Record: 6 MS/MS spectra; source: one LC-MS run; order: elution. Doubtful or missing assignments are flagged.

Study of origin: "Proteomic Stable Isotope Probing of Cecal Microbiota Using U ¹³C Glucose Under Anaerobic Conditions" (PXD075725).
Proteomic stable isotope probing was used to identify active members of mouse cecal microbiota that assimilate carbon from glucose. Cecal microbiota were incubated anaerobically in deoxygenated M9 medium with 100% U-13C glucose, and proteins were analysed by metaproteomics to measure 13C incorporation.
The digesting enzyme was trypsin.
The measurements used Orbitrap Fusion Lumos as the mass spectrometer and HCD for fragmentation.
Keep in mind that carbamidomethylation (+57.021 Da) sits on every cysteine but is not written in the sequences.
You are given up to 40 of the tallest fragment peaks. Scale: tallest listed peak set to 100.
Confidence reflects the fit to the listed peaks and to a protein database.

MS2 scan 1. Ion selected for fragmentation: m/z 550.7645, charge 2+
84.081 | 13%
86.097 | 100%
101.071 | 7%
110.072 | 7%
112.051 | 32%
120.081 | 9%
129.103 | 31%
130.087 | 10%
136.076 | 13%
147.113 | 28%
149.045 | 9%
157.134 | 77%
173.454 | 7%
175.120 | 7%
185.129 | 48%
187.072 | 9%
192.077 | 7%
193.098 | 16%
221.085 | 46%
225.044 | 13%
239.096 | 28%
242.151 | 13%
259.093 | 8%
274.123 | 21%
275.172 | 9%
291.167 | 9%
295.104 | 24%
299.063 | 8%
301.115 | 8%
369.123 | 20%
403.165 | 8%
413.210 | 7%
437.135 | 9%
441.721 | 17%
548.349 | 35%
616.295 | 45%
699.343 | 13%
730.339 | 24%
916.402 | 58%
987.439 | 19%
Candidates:
1. LAGENPDEQK	very strong
Share of listed intensity explained: 57%
Residues whose order the peaks leave open: P6-E8
Peaks accounted for:
ion	m/z
imm(L/I)	86.097
a2	157.134
y8	916.402
b2	185.129
y5	616.295
y1-H2O	129.103
y1	147.113
y6	730.339
y9	987.439
imm(K-NH3)	84.081
b3	242.151
y1-NH3	130.087
y2	275.172
internal GE	187.072
internal GEN	301.115
imm(Q)	101.071

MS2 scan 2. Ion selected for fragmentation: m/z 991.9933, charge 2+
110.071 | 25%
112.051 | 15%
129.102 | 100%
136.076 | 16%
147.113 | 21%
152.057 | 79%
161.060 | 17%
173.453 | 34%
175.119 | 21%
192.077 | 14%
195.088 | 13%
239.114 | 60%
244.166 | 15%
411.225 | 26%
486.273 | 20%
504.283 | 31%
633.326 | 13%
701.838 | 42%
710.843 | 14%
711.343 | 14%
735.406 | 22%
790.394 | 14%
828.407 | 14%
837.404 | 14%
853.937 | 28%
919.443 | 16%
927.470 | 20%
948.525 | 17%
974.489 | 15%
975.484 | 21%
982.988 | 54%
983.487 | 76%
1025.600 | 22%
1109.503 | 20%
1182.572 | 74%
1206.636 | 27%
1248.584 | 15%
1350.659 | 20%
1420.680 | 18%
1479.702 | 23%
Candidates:
1. EFKVECNQGRPQVTYK	very strong
Share of listed intensity explained: 47%
Residues whose order the peaks leave open: K3-V4, C6-Q8, G9-R10, P11-V13
Peaks accounted for:
ion	m/z
y1-H2O	129.102
precursor-NH3^2	983.487
precursor-H2O^2	982.988
b4	504.283
y14^2	853.937
y3	411.225
y12	1479.702
y6	735.406
y1	147.113
y15^2	927.470
y11	1350.659
b4-H2O	486.273
y8	948.525
imm(Y)	136.076
b10	1248.584
b14-H2O^2	828.407
b14^2	837.404
b5	633.326

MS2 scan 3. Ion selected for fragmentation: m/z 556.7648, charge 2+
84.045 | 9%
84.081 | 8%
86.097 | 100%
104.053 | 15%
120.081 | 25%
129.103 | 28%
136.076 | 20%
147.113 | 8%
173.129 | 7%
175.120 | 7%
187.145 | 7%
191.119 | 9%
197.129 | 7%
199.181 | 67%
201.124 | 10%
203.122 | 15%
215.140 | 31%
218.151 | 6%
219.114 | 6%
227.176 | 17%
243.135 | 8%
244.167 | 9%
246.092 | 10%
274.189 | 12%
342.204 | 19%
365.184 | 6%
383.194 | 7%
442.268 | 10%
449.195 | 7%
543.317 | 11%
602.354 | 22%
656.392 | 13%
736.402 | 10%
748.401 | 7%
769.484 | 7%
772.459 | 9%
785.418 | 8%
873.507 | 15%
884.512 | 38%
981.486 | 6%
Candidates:
1. MGGMTFVDVR	strong
Share of listed intensity explained: 13%
Residues whose order the peaks leave open: T5-D8
Peaks accounted for:
ion	m/z
imm(F)	120.081
imm(M)	104.053
y2	274.189
y6	736.402
b3	246.092
y1	175.120
y9	981.486

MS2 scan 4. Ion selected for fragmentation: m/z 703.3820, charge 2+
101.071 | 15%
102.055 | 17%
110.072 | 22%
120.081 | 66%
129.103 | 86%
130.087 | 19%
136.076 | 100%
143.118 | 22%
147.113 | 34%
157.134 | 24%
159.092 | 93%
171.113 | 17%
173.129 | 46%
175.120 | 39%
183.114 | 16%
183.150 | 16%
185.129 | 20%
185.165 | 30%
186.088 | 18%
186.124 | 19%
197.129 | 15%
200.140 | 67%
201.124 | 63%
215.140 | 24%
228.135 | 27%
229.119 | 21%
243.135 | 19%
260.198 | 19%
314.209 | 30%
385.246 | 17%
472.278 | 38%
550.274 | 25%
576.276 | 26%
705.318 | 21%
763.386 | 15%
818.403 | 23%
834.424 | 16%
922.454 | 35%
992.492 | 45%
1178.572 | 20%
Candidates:
1. SLLAVSEAYPDLK	very strong
Share of listed intensity explained: 42%
Residues whose order the peaks leave open: S1-L2, S6-Y9, P10-D11
Peaks accounted for:
ion	m/z
imm(Y)	136.076
y1-H2O	129.103
b2	201.124
a2	173.129
y4	472.278
y8	922.454
y1	147.113
b3	314.209
y7-NH3	818.403
y2	260.198
y1-NH3	130.087
imm(E)	102.055
b4	385.246
b2-H2O	183.114
Another precursor seems to contribute: NLWGTANVFGNGR [z=2] - y1 175.120, b2 228.135, y5 550.274, y7 763.386, y8 834.424, y10 992.492, y11 1178.572

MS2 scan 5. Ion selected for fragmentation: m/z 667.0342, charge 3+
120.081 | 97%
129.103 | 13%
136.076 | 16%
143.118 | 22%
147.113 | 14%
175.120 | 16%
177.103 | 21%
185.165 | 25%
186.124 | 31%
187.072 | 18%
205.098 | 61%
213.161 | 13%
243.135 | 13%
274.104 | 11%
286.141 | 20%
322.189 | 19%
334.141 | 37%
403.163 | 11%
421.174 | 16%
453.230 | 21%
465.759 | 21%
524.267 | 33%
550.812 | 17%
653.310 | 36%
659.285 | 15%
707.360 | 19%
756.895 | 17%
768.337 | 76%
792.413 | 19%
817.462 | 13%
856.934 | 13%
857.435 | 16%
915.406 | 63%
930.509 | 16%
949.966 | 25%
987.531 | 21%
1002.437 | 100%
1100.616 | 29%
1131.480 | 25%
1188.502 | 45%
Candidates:
1. VIEGVAQTTPSVMQLGAAVK	weak
Peaks accounted for:
ion	m/z
y11	1100.616
a2	185.165
y11^2	550.812
y1	147.113
y1-H2O	129.103
b2	213.161
y8	817.462

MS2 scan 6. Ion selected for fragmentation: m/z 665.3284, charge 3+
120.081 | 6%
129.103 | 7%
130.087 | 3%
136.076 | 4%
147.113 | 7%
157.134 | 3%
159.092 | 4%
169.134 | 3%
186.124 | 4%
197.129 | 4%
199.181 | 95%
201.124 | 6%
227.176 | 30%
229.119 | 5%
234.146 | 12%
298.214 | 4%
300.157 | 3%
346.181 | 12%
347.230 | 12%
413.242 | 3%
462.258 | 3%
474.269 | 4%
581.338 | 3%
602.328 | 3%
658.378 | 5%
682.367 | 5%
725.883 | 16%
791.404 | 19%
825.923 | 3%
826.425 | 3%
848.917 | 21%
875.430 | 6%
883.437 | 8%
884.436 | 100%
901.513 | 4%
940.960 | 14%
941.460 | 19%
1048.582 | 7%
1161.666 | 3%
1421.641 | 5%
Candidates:
1. IDDSSLELLKNEFNNDK	strong
Share of listed intensity explained: 17%
Residues whose order the peaks leave open: S4-D16
Peaks accounted for:
ion	m/z
y16^2+i	941.460
y16^2	940.960
y15^2	883.437
y1-H2O	129.103
y1	147.113
imm(F)	120.081
a2	201.124
b2	229.119
y14^2+i	826.425
y1-NH3	130.087
y14^2	825.923
Another precursor seems to contribute: LIADMSSDIFSRPVDISK [z=3] - b2 227.176, y2 234.146, b3 298.214, y3 347.230, b4 413.242, y4 462.258, y6 658.378, y8 901.513, y9 1048.582, y10 1161.666